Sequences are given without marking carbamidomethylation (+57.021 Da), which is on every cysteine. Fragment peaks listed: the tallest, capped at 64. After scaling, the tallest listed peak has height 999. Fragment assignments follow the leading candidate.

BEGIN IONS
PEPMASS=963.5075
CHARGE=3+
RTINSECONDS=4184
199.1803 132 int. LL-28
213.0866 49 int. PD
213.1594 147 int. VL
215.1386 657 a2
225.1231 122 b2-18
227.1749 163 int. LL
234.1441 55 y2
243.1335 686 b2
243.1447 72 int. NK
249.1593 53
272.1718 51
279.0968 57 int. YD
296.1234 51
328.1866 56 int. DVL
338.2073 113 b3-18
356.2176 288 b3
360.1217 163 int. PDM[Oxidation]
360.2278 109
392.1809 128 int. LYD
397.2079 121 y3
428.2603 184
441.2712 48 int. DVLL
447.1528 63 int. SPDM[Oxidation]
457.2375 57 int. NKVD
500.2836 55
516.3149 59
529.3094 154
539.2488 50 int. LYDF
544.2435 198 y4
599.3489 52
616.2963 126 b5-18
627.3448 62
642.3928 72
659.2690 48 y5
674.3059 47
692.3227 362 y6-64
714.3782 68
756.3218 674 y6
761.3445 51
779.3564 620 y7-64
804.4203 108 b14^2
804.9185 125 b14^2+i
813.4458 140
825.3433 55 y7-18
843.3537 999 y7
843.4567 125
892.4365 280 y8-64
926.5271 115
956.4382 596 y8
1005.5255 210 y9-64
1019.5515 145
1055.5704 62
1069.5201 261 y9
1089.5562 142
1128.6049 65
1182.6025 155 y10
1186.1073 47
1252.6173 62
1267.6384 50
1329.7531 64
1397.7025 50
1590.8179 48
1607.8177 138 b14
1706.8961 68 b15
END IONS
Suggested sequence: ELLYDFLSGLNKVDVLLISPDM[Oxidation]YSK
Probability: 99%
Modifications: oxidation on M22
Precursor error: +2.7 ppm
Matched intensity: 79%
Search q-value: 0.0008
Source protein: AAA domain-containing protein (Cthe_3191, A3DKA7)
Protein positions: 40-64
Precursor neutral mass: 2887.501 Da
Residues the ladder does not order: E1-L2, Y4-D14, S24-K25

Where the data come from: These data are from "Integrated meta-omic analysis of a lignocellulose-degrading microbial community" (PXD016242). Sample conditions: organism: SEM1b microbial consortium (Ruminiclostridium thermocellum, Coprothermobacter proteolyticus, Methanothermobacter thermautotrophicus and others); material: cells from culture; medium: spruce cellulose medium; time: 13 h. Digestion of the proteins employed trypsin. Spectra from Q Exactive, fragmentation method HCD.